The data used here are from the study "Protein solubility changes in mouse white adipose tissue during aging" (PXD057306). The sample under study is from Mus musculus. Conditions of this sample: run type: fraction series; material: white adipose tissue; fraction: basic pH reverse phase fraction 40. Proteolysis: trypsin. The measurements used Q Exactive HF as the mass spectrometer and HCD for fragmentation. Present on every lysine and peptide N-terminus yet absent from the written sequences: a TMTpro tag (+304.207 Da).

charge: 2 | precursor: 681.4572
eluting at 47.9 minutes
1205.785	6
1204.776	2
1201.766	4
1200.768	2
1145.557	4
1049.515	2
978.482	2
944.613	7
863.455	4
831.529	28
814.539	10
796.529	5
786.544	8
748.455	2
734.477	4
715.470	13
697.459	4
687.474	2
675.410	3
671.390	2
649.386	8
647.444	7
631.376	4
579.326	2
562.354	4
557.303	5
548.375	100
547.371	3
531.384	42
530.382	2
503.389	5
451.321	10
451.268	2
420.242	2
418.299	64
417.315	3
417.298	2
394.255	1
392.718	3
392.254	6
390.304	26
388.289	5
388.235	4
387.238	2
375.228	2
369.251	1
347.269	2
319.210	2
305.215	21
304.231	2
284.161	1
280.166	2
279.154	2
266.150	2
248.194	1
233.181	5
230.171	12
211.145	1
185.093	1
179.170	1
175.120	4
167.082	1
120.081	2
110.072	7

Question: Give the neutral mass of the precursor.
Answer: It comes to 1360.900 Da, via (m/z − 1.00728) × 2.

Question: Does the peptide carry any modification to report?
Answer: No, nothing to report.

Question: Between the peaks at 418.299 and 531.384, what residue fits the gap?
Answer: The peaks are 113.085 apart, matching leucine or isoleucine (L/I) with residue mass 113.084.

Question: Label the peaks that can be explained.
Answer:
y1 +K	451.321
y2 +P	548.375
y3 +V	647.444
y4 +S	734.477
y5 +P	831.529
y6 +L	944.613
b1 +I	418.299
b2 +L	531.384
b4 +PS	715.470
b5 +V	814.539
b4-H2O	697.459
b5-H2O	796.529
a1	390.304
a2	503.389
a4	687.474
a5	786.544
int. PS-H2O	167.082
int. PS	185.093
int. LP	211.145
int. PSV-H2O	266.150
int. PSV	284.161
whole tag	305.215

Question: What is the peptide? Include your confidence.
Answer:
1. ILPSVPK (secure, 99%)

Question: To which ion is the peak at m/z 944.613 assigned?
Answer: The peak at m/z 944.613 is the ion y6, which here means the last 6 residues (LPSVPK), charge 1+.